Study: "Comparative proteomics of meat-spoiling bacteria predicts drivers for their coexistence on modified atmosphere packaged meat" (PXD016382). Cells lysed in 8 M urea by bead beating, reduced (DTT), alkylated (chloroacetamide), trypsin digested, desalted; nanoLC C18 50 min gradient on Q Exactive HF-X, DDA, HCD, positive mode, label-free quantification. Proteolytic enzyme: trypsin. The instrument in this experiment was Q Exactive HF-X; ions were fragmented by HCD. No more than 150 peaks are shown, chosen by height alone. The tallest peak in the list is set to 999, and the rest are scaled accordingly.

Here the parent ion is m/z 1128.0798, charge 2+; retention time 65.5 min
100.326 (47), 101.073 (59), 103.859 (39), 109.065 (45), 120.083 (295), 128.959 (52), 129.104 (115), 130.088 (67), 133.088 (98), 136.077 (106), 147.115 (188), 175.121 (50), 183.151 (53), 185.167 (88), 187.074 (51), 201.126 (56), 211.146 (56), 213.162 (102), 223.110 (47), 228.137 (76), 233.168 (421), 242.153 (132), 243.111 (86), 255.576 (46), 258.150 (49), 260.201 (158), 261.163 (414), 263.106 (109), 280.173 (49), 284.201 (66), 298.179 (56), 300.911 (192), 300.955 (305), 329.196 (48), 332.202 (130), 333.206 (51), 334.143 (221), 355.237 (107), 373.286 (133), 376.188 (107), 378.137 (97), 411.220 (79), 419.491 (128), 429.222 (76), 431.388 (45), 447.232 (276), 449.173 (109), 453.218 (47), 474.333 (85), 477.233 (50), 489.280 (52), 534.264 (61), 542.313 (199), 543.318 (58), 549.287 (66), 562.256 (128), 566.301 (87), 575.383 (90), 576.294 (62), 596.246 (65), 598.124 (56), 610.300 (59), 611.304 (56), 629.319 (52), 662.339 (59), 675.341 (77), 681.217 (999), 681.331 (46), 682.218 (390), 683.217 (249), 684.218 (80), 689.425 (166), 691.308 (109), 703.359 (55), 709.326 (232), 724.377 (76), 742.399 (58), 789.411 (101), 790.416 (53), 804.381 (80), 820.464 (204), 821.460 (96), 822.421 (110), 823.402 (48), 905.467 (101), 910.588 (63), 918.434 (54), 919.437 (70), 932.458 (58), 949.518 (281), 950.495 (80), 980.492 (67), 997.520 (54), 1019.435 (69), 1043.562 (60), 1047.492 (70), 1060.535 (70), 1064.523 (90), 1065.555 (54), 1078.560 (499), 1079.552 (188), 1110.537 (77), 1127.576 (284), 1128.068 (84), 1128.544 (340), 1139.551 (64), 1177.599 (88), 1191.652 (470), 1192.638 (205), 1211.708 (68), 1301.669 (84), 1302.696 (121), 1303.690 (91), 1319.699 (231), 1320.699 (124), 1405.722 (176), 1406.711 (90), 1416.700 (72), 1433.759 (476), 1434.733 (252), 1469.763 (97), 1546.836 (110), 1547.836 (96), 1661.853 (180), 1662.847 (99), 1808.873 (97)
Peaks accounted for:
101.073 immonium Q
120.083 immonium F
129.104 y(1)-H2O
130.088 y(1)-NH3
147.115 y(1)
187.074 internal AD
228.137 internal LN
233.168 a(2)
242.153 internal QL
243.111 internal NQ
260.201 y(2)
261.163 b(2)
263.106 internal DF
332.202 b(3)
333.206 b(3) isotope
334.143 internal FAD
373.286 y(3)
378.137 internal DFD
429.222 b(4)-H2O
447.232 b(4)
449.173 internal ADFD
474.333 y(4)
575.383 y(5)
576.294 b(5)-H2O
681.331 a(6)
689.425 y(6)
691.308 b(6)-H2O
709.326 b(6)
820.464 y(7)
821.460 y(7) isotope
822.421 y(14)-H2O^2+
918.434 b(8)-H2O
919.437 b(8)-NH3
949.518 y(8)
1047.492 b(9)-NH3
1060.535 y(9)-H2O
1064.523 b(9)
1078.560 y(9)
1177.599 b(10)
1191.652 y(10)
1301.669 y(11)-H2O
1302.696 y(11)-NH3
1303.690 y(11)-NH3 isotope
1319.699 y(11)
1320.699 y(11) isotope
1416.700 y(12)-NH3
1433.759 y(12)
1546.836 y(13)
1547.836 y(13) isotope
1661.853 y(14)
1662.847 y(14) isotope
Top candidate: LFADFDLNQLEEMNTTLIK
Certainty: 99%
Mods: none
Calculated mass: 2254.1191 Da
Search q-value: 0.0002